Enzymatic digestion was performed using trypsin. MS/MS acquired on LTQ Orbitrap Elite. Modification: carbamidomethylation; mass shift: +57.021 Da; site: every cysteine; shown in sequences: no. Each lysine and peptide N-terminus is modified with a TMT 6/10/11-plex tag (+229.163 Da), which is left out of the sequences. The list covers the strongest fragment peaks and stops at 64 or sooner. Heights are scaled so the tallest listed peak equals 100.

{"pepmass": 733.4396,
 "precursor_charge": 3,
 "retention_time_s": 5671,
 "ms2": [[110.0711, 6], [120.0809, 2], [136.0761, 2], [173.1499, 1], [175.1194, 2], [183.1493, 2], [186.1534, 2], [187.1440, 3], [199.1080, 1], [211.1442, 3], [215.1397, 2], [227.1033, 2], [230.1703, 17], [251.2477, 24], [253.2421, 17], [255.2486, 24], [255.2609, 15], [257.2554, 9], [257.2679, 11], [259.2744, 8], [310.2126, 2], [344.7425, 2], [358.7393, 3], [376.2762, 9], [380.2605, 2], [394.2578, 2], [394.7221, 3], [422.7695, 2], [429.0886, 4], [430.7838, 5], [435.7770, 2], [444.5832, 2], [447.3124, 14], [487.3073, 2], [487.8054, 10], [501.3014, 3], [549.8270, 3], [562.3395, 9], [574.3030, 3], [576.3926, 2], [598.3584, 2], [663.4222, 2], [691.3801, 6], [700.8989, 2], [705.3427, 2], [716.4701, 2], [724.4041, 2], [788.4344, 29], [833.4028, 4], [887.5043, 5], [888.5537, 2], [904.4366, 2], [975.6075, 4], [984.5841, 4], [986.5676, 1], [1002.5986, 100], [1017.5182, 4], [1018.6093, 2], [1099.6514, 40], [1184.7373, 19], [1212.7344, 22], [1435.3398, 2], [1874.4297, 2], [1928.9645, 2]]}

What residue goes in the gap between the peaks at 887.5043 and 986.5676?
The two peaks differ by 99.0633; this matches valine (V), residue mass 99.0684.

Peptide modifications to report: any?
No.

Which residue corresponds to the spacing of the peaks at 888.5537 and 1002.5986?
The spacing of 114.0449 matches asparagine (N), whose residue mass is 114.0429.

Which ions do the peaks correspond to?
- y1 +K, 376.2762
- y2 +A, 447.3124
- y3 +D, 562.3395
- y4 +E, 691.3801
- y5 +P, 788.4344
- y5++, 394.7221
- y6 +V, 887.5043
- y7 +V, 986.5676
- b2 +KE, 716.4701
- b2++, 358.7393
- b3++ +A, 394.2578
- b4 +T, 888.5537
- b5 +N, 1002.5986
- b6 +P, 1099.6514
- b7 +L, 1212.7344
- b4-H2O++, 435.7770
- b5-H2O, 984.5841
- b7-NH3++, 598.3584
- a7, 1184.7373
- int(PL-CO), 183.1493
- int(PE-CO), 199.1080
- int(PL), 211.1442
- int(PE), 227.1033
- int(PLV), 310.2126
- whole tag, 230.1703

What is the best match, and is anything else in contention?
KEATNPLVVPEDAK
Probability correct: 0.99
Also possible: none found

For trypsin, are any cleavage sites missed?
The sequence shows 1: after K1.

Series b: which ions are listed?
b2, b3, b4, b5, b6 and b7.